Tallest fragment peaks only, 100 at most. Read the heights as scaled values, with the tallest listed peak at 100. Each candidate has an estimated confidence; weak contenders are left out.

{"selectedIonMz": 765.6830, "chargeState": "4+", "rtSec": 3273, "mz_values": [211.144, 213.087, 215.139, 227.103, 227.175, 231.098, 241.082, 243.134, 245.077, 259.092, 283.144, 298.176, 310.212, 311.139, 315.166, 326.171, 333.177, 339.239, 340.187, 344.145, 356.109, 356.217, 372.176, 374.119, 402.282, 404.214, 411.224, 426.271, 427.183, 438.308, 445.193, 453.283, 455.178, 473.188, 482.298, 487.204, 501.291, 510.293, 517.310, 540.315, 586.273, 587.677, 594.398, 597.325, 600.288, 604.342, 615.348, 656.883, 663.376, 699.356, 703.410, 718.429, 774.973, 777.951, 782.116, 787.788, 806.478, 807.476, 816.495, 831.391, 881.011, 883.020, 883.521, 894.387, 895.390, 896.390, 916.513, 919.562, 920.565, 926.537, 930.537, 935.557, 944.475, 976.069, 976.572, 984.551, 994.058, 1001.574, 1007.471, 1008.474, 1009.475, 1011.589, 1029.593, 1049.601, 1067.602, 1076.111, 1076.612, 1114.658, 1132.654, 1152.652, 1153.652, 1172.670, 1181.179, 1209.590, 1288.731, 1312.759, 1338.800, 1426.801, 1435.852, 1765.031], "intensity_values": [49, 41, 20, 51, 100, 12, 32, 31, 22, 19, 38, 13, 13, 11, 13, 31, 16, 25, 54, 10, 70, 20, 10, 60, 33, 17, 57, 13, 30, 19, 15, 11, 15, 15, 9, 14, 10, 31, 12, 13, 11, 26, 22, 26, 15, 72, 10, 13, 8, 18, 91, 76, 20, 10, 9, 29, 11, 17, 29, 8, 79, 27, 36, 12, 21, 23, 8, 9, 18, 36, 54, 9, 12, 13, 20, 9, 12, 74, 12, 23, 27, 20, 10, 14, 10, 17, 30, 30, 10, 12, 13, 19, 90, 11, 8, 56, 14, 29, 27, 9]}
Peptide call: LLEEDVPLEAVSPLKNPTIANLVSDVKR (99%)
Modifications: none
Precursor error: +3.7 ppm
Explained intensity: 57%
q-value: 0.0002
Source protein: Methyl-coenzyme M reductase II subunit beta (mrtB, P21111)
Protein's organism: Methanothermobacter thermautotrophicus
Residues the ladder does not order: E4-D5, P13-L14, P17-T18, V26-R28
Peak annotations: 227.175 = b2+; 298.176 = internal-SPL; 310.212 = internal-VPL; 339.239 = internal-PLK; 340.187 = internal-PLE; 344.145 = internal-EDV; 356.109 = internal-EED-H2O; 356.217 = b3+; 372.176 = internal-LEE; 374.119 = internal-EED; 402.282 = y3+; 411.224 = internal-PLEA; 426.271 = internal-SPLK; 453.283 = internal-PLKN; 473.188 = internal-EEDV; 487.204 = internal-LEED; 501.291 = y9++; 510.293 = internal-PLEAV; 517.310 = y4+; 597.325 = internal-PLEAVS; 600.288 = b5+; 604.342 = y5+; 656.883 = y12++; 699.356 = b6+; 703.410 = y6+; 777.951 = y14++; 787.788 = y22+++; 816.495 = y7+; 883.020 = y16++; 883.521 = y16++ isotope; 926.537 = y17++; 930.537 = y8+; 976.069 = y18++; 976.572 = y18++ isotope; 984.551 = y9-NH3+; 1001.574 = y9+; 1011.589 = y19++; 1067.602 = y20-NH3++; 1076.111 = y20++; 1076.612 = y20++ isotope; 1114.658 = y10+; 1132.654 = y21++; 1172.670 = y22-NH3++; 1181.179 = y22++; 1312.759 = y12+; 1426.801 = y13+; 1765.031 = y16+

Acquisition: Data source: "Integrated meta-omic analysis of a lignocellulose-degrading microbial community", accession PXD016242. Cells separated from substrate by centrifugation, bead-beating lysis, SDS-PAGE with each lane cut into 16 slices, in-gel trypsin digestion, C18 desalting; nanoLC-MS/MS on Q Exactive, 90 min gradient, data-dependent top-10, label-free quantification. Recorded for this sample: organism: SEM1b microbial consortium (Ruminiclostridium thermocellum, Coprothermobacter proteolyticus, Methanothermobacter thermautotrophicus and others); material: cells from culture; medium: spruce cellulose medium; time: 23 h. For digestion, trypsin was used. MS2 spectra: HCD, acquired on Q Exactive.